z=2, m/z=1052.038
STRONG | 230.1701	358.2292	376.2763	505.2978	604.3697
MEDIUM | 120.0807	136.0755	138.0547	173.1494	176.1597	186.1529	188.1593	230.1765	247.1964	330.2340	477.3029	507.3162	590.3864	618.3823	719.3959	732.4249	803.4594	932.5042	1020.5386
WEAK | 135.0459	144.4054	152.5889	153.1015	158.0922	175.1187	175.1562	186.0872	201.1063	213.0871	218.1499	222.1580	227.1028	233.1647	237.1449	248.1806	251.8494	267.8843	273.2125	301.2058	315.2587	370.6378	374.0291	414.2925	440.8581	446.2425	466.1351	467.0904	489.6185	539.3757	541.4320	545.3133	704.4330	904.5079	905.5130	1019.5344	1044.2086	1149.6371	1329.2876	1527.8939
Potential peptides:
- [TMT6plex]-QFLNAESAYMDPMK[TMT6plex] [almost certain]
PTMs: a TMT 6/10/11-plex tag on the N-terminus and a TMT 6/10/11-plex tag on K14; Formula: C88[13C]8H149N19[15N]2O27S2; Calculated mass: 2102.0582 Da; Intensity explained: 77%; Backbone bonds with an ion: 11 of 13; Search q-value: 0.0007; From protein: Protein bassoon (Bsn, O88778); Location: 1285-1298; Organism: Rattus norvegicus; Neutral mass: 2102.061 Da; Order taken from the database: A8-M10
Ion assignments: 120.0807 is immonium F, 136.0755 is immonium Y, 158.0922 is int NA-CO, 186.0872 is int NA, 213.0871 is int DP, 230.1701 is cleaved tag, 330.2340 is a1, 358.2292 is b1, 376.2763 is y1, 446.2425 is int FLNA, 477.3029 is a2, 505.2978 is b2, 507.3162 is y2, 590.3864 is a3, 604.3697 is y3, 618.3823 is b3, 704.4330 is a4, 719.3959 is y4, 732.4249 is b4, 803.4594 is b5, 904.5079 is a6, 932.5042 is b6, 1019.5344 is b7, 1020.5386 is b7 isotope

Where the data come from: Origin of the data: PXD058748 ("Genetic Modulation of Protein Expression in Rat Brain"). organism=Rattus norvegicus. Recorded for this sample: material: whole brain. The peptides come from proteins digested with trypsin. Spectra from Orbitrap Fusion, fragmentation method HCD.